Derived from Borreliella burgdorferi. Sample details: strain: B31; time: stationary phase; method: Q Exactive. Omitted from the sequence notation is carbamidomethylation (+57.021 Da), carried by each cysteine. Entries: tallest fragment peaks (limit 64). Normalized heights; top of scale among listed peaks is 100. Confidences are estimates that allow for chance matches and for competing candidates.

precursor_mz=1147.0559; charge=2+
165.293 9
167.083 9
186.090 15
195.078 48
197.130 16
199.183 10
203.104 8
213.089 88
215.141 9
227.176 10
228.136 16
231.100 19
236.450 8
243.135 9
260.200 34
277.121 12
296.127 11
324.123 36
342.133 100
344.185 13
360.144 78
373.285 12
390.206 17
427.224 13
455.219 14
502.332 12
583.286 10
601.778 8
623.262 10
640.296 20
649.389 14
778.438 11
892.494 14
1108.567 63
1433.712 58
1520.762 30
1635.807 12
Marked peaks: int NA (186.090) | int LL-28 (199.183) | a2 (203.104) | b2-18 (213.089) | int EI-28 (215.141) | int LL (227.176) | int IN (228.136) | b2 (231.100) | int EI (243.135) | y2 (260.200) | int EF (277.121) | b3-18 (342.133) | int TEI (344.185) | b3 (360.144) | y3 (373.285) | int FEL (390.206) | b4-18 (455.219) | y4 (502.332) | b6-18 (640.296) | y5 (649.389) | y6 (778.438) | y7 (892.494) | y9 (1108.567) | y12 (1433.712) | y13 (1520.762)
Match: ETEINANSPDISENEFELLK with an M+1 precursor, 45%; or ETEINAN(deam)SPDISENEFELLK, 40%; or something unlisted, 15%
Either deamidation, or the instrument picked a heavier isotope.